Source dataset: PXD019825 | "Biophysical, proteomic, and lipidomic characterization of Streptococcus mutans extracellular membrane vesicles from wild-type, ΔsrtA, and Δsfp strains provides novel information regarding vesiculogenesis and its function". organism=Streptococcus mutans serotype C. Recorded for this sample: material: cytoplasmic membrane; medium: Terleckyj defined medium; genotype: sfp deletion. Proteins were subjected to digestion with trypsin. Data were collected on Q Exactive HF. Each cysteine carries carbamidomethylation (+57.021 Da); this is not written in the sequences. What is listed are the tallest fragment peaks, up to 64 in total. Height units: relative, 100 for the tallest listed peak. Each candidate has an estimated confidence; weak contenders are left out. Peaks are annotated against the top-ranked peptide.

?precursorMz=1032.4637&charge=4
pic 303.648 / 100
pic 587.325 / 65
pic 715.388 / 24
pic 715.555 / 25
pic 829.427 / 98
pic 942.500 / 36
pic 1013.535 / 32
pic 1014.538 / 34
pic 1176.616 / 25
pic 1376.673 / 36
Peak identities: y7+ = 829.427, y5+ = 587.325, y8+ = 942.500, y9+ isotope = 1014.538, y9+ = 1013.535, y10+ = 1176.616, y6+ = 715.388
Peptide: SFDTGDSMYNSLESASVDAVM[Oxidation]DDKAVAQYAINQGQNLR
Estimated confidence: 30%
Competing matches: SFDTGDSM[Oxidation]YNSLESASVDAVMDDKAVAQYAINQGQNLR (30%)
Localization is not certain.